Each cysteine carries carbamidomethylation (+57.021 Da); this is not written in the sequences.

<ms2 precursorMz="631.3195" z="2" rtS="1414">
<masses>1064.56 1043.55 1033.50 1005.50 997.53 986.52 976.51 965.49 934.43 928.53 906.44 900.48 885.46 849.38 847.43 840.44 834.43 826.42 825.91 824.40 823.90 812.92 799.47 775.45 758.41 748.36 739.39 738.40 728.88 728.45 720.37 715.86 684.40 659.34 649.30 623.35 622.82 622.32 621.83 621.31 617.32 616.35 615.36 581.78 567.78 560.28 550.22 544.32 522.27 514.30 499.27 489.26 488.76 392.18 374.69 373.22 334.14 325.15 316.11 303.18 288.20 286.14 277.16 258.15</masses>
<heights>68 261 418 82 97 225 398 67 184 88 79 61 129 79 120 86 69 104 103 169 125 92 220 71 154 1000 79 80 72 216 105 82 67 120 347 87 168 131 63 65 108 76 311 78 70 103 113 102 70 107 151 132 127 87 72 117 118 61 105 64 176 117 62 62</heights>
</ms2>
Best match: AASFFDHLPTR
Match probability: 90%
Mods: none
Molecular formula: C58H84N16O16
Calculated mass: 1260.6251 Da
From protein: SsrA-binding protein (smpB, Q1DAN7)
Precursor neutral mass: 1260.624 Da
Fragment ions:
373.22,y3
738.40,y6
885.46,y7
560.28,y9 2+
303.18,y5-H2O 2+
720.37,y6-H2O
622.32,parent-H2O 2+
622.82,parent-H2O 2+ M+1

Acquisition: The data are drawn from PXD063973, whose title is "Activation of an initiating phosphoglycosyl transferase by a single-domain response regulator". The sample under study is from Myxococcus xanthus DK 1622. Sample details: strain: DK1622 background; material: cells. Cleaved with trypsin. MS/MS on Orbitrap Exploris 480, fragmentation by HCD.